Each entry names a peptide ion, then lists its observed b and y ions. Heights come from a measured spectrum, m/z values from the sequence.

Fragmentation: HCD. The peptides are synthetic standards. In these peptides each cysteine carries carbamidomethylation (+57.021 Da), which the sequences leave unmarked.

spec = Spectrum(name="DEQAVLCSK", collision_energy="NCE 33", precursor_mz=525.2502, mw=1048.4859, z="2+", masses=[147.113,234.145,245.077,303.668,373.135,394.175,403.215,444.173,507.260,543.241,606.328,677.365,805.424], heights=[22,30,64,5,44,59,5,32,100,6,66,96,36], ion=["y1","y2","b2","y5^2","b3","y3","y7^2","b4","y4","b5","y5","y6","y7"])

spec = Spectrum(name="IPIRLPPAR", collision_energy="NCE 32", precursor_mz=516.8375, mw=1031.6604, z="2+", masses=[175.119,211.144,246.156,343.209,345.737,355.227,411.769,440.262,460.295,480.329,553.346,593.413,822.531,858.556], heights=[100,18,2,3,6,9,6,46,43,25,32,13,2,40], ion=["y1","b2","y2","y3","b6^2","y6^2","y7^2","y4","y8^2","b4","y5","b5","y7","b8"])

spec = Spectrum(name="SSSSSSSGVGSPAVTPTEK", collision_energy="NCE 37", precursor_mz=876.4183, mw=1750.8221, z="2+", masses=[147.113,175.071,262.103,276.155,349.135,377.203,436.167,474.256,523.199,575.304,667.253,674.372,745.409,766.321,842.462,910.375,929.494,986.515,1078.465,1085.584,1142.605,1229.637,1316.669,1403.701], heights=[5,17,4,12,3,12,2,100,1,49,1,9,3,1,34,1,7,27,1,5,9,6,4,2], ion=["y1","b2","b3","y2","b4","y3","b5","y4","b6","y5","b8","y6","y7","b9","y8","b11","y9","y10","b13","y11","y12","y13","y14","y15"])

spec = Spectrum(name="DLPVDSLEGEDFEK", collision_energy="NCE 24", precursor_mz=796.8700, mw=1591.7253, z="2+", masses=[147.113,229.118,276.155,326.171,423.224,425.239,427.182,538.251,540.266,584.754,627.298,634.288,667.293,682.814,724.315,739.357,740.383,853.357,869.425,926.447,966.441,1053.474,1055.489,1168.500,1170.516,1267.569,1317.584,1364.622,1446.627], heights=[1,4,1,4,1,1,1,2,1,1,1,1,1,100,7,1,1,7,1,1,3,4,1,11,1,3,1,7,1], ion=["y1","b2","y2","b3","y3","b4","y7^2","y4","b5","y10^2","b6","y11^2","y5","y12^2","y6","y13^2","b7","y7","b8","b9","y8","y9","b10","y10","b11","y11","b12","y12","b13"])

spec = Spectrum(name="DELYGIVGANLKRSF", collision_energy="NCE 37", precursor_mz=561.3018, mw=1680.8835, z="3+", masses=[166.086,245.077,253.118,325.703,358.161,382.724,409.219,418.243,446.754,496.288,537.314,552.830,578.246,581.341,650.398,662.872,719.414,764.441,835.478,892.500,991.568,1104.652,1161.674], heights=[8,100,2,1,13,4,9,6,27,40,12,6,1,25,8,13,2,14,10,62,32,2,6], ion=["y1","b2","y2","y5^2","b3","y6^2","y3","y7^2","y8^2","y9^2","y4","y10^2","b5","y11^2","y5","y12^2","y13^2","y6","y7","y8","y9","y10","y11"])

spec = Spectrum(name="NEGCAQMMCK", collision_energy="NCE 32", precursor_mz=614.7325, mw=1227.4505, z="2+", masses=[147.113,244.093,301.114,307.143,438.184,569.224,697.283,768.320,928.351,985.372,1114.415], heights=[15,48,16,55,40,41,26,48,22,100,4], ion=["y1","b2","b3","y2","y3","y4","y5","y6","y7","y8","y9"])

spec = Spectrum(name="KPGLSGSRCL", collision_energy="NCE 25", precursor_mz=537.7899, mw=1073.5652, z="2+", masses=[226.155,283.176,292.133,392.227,396.261,472.243,473.742,483.293,535.266,592.287,679.319,783.447,792.403,849.425,946.477], heights=[27,2,3,4,10,9,100,5,2,12,23,2,8,43,64], ion=["b2","b3","y2","b8^2","b4","b9^2","y9^2","b5","y4","y5","y6","b8","y7","y8","y9"])

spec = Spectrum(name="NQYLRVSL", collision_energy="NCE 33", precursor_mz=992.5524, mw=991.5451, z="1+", masses=[243.109,406.172,474.303,519.256,587.388,675.357,750.451,774.426,861.458,878.509], heights=[94,100,16,19,10,60,11,11,18,8], ion=["b2","b3","y4","b4","y5","b5","y6","b6","b7","y7"])